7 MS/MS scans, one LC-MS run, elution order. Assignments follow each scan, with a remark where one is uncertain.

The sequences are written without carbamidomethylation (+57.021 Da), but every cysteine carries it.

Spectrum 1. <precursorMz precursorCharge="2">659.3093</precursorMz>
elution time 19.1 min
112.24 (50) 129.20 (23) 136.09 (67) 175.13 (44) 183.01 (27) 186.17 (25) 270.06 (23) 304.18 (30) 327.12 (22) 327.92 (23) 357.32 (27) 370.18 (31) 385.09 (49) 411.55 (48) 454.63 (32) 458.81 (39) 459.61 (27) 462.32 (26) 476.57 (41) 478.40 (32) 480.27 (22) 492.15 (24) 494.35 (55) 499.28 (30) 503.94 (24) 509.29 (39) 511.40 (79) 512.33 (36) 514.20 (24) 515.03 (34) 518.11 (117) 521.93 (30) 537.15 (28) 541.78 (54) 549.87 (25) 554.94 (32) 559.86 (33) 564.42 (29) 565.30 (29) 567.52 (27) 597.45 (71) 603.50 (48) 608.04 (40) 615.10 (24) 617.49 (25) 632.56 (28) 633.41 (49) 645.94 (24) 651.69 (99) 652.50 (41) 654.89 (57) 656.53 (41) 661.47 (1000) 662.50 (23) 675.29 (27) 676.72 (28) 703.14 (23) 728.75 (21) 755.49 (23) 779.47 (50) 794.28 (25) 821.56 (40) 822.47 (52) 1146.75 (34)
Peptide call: MPVQDALSDADR
Confidence: speculative, 25%
Alternatives: n/a
Assignments: 175.13: y1 | 755.49: b7

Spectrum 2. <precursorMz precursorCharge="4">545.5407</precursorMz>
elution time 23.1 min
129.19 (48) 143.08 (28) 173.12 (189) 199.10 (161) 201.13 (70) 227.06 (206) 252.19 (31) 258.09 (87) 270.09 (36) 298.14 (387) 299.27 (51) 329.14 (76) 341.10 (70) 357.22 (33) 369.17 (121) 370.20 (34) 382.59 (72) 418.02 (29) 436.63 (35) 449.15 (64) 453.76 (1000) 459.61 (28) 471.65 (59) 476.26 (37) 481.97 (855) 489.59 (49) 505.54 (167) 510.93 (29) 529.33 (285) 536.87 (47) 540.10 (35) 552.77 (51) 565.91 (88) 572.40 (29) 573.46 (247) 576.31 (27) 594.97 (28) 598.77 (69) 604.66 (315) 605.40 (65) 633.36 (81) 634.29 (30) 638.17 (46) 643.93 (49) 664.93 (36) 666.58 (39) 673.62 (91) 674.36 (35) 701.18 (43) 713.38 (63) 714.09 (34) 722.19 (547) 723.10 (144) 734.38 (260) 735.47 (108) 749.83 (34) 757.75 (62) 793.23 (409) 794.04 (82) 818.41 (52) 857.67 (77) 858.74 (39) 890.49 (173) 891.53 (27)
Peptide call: unidentified

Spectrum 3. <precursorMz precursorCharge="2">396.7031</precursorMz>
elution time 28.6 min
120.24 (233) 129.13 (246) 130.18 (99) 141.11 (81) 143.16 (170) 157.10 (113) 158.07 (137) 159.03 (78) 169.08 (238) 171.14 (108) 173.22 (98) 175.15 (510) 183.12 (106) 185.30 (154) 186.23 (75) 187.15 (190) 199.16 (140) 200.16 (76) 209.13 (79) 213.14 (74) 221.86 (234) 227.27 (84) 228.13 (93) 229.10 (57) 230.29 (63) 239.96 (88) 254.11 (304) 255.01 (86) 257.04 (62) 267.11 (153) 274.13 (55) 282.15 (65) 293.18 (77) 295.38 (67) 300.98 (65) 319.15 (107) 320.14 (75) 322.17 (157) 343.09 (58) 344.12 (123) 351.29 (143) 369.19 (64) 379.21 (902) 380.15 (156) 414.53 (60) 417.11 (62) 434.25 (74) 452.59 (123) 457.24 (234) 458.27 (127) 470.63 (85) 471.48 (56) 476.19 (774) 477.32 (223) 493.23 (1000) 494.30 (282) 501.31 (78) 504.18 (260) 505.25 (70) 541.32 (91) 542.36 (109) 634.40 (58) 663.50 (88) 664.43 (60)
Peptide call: EGINGFR
Confidence: good, 95%
Alternatives: n/a
Modifications: none
Matched intensity: 47%
Bond coverage: 6 of 6
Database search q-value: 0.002
Residues the ladder does not order: none
Assignments: 175.15: y1 | 322.17: y2 | 379.21: y3 | 493.23: y4 | 663.50: y6 | 187.15: b2 | 157.10: y1-18 | 158.07: y1-17 | 476.19: y4-17 | 169.08: b2-18 | 282.15: b3-18 | 380.15: y3 13C | 477.32: y4-17 13C | 494.30: y4 13C

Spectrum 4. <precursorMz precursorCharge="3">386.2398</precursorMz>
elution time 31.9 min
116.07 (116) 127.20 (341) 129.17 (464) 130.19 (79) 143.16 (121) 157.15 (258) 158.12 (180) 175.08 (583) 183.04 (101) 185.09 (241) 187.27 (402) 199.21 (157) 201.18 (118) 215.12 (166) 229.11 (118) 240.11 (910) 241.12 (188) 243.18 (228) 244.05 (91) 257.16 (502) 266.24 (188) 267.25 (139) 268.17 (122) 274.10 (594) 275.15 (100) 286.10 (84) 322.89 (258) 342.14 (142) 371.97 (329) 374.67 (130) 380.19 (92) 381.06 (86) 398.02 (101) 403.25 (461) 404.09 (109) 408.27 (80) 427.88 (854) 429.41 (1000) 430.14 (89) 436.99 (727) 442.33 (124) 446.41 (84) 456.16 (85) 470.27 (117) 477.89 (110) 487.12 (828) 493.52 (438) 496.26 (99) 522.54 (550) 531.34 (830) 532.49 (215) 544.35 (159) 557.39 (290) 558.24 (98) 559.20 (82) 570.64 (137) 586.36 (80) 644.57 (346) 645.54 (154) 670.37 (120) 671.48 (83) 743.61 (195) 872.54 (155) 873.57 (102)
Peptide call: TVVEALGLARK
Confidence: speculative, 35%
Alternatives: n/a
Assignments: 487.12: y4 | 544.35: y5 | 201.18: b2 | 670.37: b7 | 427.88: b9(2+) | 129.17: y1-18 | 183.04: b2-18 | 429.41: y8(2+) or b4

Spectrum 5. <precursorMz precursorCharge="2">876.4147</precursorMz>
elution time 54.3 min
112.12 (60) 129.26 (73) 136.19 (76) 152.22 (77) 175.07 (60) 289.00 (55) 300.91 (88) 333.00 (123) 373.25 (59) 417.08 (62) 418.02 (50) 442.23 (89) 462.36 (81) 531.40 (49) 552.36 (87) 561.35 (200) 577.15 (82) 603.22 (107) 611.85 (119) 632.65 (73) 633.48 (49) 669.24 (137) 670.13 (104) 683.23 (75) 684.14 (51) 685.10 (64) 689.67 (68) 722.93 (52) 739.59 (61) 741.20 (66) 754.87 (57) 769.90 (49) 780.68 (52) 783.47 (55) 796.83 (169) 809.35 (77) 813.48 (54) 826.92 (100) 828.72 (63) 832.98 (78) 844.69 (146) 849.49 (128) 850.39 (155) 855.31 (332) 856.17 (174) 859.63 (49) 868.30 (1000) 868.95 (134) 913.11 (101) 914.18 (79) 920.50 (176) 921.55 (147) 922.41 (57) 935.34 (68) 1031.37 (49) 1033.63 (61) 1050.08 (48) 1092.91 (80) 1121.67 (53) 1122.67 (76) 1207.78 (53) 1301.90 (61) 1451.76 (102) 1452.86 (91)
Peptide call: unassigned

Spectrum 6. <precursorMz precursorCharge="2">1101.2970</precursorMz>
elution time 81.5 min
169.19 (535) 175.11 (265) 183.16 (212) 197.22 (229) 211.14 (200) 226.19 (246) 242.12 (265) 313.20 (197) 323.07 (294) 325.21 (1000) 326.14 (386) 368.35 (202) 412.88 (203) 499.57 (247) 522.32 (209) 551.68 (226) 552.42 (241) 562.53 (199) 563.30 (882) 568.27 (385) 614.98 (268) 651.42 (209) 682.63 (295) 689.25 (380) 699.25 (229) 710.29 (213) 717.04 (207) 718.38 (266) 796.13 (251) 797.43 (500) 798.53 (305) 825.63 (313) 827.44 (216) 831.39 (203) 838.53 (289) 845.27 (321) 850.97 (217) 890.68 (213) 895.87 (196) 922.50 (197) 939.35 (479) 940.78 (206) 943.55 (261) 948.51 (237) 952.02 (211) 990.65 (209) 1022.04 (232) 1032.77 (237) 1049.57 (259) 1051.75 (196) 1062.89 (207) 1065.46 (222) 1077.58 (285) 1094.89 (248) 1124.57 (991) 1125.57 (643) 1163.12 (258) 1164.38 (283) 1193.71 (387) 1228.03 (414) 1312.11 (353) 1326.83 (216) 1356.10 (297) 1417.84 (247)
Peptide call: unidentified

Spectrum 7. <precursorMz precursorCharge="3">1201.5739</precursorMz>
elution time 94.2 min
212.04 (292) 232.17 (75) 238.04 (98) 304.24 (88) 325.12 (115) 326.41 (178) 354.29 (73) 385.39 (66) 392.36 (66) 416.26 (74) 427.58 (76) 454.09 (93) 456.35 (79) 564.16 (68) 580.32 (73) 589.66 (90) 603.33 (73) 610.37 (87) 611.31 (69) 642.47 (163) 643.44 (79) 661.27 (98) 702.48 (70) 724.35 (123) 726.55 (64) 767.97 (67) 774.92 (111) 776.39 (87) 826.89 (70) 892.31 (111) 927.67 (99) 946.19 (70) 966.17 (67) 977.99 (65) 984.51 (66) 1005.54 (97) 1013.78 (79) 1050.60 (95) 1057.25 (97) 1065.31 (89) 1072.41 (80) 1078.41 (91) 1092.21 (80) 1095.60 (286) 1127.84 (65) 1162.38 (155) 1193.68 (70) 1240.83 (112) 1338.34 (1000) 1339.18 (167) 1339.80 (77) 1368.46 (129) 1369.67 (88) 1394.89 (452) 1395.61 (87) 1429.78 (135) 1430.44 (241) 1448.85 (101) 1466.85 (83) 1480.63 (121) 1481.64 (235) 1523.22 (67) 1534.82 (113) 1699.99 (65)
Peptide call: not identified

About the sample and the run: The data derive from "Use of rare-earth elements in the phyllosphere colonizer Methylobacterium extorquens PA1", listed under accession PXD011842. Taxon: Methylorubrum extorquens PA1. Sample details: strain: PA1; material: bacterial cells. Digestion enzyme: trypsin. Fragmentation by HCD; spectra measured on Orbitrap Fusion. MS2 resolution: low (0.5 m/z tolerance).